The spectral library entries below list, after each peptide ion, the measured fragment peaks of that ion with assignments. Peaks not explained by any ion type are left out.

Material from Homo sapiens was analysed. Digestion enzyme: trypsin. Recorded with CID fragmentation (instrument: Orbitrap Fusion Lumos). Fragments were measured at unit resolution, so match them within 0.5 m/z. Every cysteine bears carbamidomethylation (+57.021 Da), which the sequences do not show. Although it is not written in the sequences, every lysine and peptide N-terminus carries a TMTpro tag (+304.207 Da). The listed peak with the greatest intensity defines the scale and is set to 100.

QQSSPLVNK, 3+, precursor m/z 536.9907
332.8	10	y3(2+)
359.4	6	b4-H2O(2+)
416.8	8	b5(2+)
437.9	37	y5(2+)
451.4	18	y1
473.4	28	b6(2+)
522.9	100	b7(2+)
525.0	15	y7(2+)
531.1	37	precursor-H2O(3+)
565.4	51	y2
735.5	21	b4
945.4	7	b6
Estimated probability: 85%
Close rivals: NPGITSAVNK (confidence 5%)